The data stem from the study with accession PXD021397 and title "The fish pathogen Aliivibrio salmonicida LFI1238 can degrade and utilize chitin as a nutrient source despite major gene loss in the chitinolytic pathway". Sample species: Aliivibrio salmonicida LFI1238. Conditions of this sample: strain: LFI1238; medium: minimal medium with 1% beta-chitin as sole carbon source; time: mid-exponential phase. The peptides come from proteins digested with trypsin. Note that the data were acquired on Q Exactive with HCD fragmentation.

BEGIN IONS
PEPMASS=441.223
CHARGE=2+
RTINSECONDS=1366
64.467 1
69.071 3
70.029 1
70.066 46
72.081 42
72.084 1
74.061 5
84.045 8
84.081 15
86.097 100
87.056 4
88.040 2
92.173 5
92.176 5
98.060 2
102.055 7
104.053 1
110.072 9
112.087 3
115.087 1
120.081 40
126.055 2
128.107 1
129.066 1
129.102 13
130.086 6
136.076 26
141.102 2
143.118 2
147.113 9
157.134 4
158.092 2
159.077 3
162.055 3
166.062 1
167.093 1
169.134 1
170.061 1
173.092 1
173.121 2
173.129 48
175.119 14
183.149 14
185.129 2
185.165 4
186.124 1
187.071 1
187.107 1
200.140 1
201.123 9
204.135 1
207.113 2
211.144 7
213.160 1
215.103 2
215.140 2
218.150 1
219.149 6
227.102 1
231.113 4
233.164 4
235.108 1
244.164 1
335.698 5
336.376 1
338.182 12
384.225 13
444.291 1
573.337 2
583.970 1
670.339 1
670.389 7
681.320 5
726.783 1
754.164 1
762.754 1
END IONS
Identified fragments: 86.10 L/I immonium, 88.04 D immonium, 112.09 R-NH3 immonium, 136.08 Y immonium, 158.09 y1-NH3, 173.13 a2, 175.12 y1, 201.12 b2, 338.18 y2, 681.32 y5
Candidates, best first:
- SIDLDYR (likely, 70%)
Measured neutral mass: 880.431 Da